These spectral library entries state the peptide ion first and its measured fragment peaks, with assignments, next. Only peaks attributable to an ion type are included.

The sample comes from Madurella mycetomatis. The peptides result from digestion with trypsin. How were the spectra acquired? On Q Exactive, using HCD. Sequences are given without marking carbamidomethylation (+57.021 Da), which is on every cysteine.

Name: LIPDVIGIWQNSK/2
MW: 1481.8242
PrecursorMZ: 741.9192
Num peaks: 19
147.1123 7 y1
159.0914 38 Imm-W
199.1804 43 a2
227.1754 8 b2
234.1452 19 y2
312.1556 100 PDV internal
348.1890 37 y3
357.1897 10 GIW internal
425.2403 19 IPDV internal
458.2354 23 y4-18
459.2180 23 y4-17
476.2467 23 y4
482.2605 20 PDVIG internal
662.3203 57 y5
775.4134 16 y6
832.4302 65 y7
945.5168 27 y8
1044.5872 20 y9
1159.6018 17 y10
Confidence in the match: near certain

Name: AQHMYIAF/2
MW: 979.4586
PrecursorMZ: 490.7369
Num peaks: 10
166.0863 100 y1
237.1232 7 y2
316.1320 4 b5(2+)
319.1516 9 b3-18
337.1621 39 b3
432.1703 8 HMY internal
440.2050 6 a4
468.2006 13 b4
603.2714 5 a5
631.2682 16 b5
Confidence in the match: very likely

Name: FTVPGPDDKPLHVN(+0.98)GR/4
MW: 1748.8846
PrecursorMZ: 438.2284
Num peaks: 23
158.0928 18 y1-17
175.1191 48 y1
221.1287 31 a2
231.1126 40 b2-18
232.1402 100 y2
249.1230 12 b2
270.1092 16 GPD internal
292.1518 28 y5(2+)
328.1139 16 PDD internal
330.1436 8 y3-17
347.1674 50 y3
348.2050 8 PLH internal
367.1597 8 PGPD internal
385.1348 19 GPDD internal
397.2187 14 y7(2+)
446.2366 39 y4
456.2084 8 PDDK internal
461.2682 13 y8(2+)
482.1878 15 PGPDD internal
583.2959 28 y5
624.8165 10 y11(2+)
696.3727 15 y6
793.4297 97 y7
Confidence in the match: near certain